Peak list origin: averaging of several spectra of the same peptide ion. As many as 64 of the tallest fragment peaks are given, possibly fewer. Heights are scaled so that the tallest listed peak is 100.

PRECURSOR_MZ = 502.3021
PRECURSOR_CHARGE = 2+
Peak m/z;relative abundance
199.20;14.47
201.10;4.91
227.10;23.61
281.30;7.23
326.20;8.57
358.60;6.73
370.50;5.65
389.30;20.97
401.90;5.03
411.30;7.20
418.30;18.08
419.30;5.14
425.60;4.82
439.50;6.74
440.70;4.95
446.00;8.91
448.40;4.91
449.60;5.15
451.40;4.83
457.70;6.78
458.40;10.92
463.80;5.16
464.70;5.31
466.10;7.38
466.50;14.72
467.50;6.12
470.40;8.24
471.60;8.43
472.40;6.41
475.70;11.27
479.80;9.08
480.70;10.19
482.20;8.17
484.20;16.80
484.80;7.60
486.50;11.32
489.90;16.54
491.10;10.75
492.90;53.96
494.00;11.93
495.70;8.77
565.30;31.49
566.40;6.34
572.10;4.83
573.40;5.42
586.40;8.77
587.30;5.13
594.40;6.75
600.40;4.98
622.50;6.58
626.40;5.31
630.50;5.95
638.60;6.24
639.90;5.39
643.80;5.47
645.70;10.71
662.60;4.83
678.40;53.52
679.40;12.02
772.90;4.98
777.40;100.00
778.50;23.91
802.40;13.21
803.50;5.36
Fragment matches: 199.20 (a2), 227.10 (b2), 326.20 (b3), 389.30 (y7++), 418.30 (y4), 419.30 (y4 isotope), 439.50 (b4), 446.00 (y8++), 492.90 (precursor-H2O++), 565.30 (y5), 566.40 (y5 isotope), 586.40 (b5), 678.40 (y6), 679.40 (y6 isotope), 777.40 (y7), 778.50 (y7 isotope)
ID: ILVIM(+15.99)GSVR
Certainty: 99%
Mods: oxidation on M5; Matched intensity: 52%; Backbone bonds with an ion: 5 of 8; Source protein: NAD(P)H-dependent FMN reductase C4B3.06c (SPCC4B3.06c, Q9USJ6); Residues: 14-22; Protein's organism: Schizosaccharomyces pombe

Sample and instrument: The sample was taken from Schizosaccharomyces pombe. Fragmentation technique: CID. Fragment masses are of low resolution, good to about 0.5 m/z.